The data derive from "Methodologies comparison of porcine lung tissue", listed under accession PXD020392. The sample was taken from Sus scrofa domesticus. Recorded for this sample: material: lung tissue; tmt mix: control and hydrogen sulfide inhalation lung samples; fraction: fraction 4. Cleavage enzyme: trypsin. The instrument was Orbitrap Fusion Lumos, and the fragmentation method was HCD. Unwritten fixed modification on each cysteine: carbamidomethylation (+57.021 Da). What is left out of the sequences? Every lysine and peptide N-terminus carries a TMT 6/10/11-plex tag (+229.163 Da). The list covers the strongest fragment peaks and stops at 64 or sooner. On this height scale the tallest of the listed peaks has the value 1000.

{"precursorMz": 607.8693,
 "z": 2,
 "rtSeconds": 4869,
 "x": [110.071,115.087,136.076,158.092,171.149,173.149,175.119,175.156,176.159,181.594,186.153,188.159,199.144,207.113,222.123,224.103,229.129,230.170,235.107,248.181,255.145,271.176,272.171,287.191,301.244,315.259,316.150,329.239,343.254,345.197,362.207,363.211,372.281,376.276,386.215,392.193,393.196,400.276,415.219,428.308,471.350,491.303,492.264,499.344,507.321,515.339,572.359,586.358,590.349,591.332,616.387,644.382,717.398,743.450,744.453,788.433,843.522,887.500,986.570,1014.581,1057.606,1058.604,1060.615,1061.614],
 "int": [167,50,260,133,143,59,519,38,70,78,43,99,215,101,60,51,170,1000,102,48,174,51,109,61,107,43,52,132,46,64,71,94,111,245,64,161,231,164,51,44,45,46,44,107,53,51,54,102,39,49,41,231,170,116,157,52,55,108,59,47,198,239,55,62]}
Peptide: VVSEVVTPR
Est. probability: 99%
Could also be: nothing close
Mods: only the fixed ones; Mass error: +0.6 ppm; Neutral mass: 1213.724 Da; Residues the ladder does not order: V6-T7
Matched peaks: 158.092 = y1-NH3 | 175.119 = y1 | 230.170 = cleaved tag | 255.145 = y2-NH3 | 272.171 = y2 | 301.244 = a1 | 316.150 = int. VSE | 329.239 = b1 | 415.219 = int. VSEV | 428.308 = b2 | 515.339 = b3 | 616.387 = a4 | 644.382 = b4 | 743.450 = b5